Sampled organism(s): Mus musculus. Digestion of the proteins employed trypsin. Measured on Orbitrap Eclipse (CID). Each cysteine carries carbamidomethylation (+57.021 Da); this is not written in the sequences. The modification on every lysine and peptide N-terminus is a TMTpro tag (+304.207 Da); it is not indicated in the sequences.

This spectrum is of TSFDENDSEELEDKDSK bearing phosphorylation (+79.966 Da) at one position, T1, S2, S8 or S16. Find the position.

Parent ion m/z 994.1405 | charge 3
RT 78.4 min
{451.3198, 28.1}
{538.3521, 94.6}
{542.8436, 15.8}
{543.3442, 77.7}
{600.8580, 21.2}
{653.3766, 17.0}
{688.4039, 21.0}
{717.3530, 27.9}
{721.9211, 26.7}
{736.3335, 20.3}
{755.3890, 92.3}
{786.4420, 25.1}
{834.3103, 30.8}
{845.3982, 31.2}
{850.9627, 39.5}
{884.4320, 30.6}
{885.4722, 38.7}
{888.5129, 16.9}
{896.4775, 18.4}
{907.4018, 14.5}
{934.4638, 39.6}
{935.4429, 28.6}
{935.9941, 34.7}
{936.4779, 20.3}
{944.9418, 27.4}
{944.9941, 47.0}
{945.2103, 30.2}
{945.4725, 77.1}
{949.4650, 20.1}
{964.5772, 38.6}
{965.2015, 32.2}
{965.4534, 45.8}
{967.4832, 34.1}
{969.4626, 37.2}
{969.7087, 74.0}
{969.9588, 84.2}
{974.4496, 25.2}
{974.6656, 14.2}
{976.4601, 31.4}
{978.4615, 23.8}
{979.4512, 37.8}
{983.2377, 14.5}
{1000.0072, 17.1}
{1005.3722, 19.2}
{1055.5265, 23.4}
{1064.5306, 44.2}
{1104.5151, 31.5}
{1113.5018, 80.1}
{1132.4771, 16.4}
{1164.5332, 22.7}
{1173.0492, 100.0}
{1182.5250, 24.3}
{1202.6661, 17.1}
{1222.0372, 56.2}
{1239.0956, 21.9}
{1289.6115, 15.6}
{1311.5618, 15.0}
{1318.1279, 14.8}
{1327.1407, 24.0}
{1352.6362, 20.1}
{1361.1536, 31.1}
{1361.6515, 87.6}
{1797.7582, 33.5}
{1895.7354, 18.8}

Answer: S8 (TSFDENDS(ph)EELEDKDSK). Ion(s) b4 at 755.3890, y10++ at 934.4638 and b7 at 1113.5018: match for S8, no match for S2. S8 accounts for b4 at 755.3890, y10++ at 934.4638 and b7 at 1113.5018, which T1 cannot do. The ion evidence from y2 at 538.3521, y4++ at 543.3442 and b15++ at 1222.0372 matches a modified S8 and not a modification on S16.

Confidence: secure, 99%
Ion assignments:
y1: 451.3198
y2: 538.3521
y3: 653.3766
y4++: 543.3442
y5++: 600.8580
y7++: 721.9211
y8++: 786.4420
y9++: 850.9627
y10++: 934.4638
b4: 755.3890
b5: 884.4320
b7: 1113.5018
b13: 1895.7354
b14++: 1164.5332
b15++: 1222.0372
y10-H3PO4++: 885.4722
y12-H3PO4++: 1000.0072
y13-H3PO4++: 1064.5306
y13-H2O++: 1104.5151
y16-H3PO4++: 1239.0956
b8-H3PO4: 1182.5250
b9-H3PO4: 1311.5618
b13-H3PO4: 1797.7582
b15-H3PO4++: 1173.0492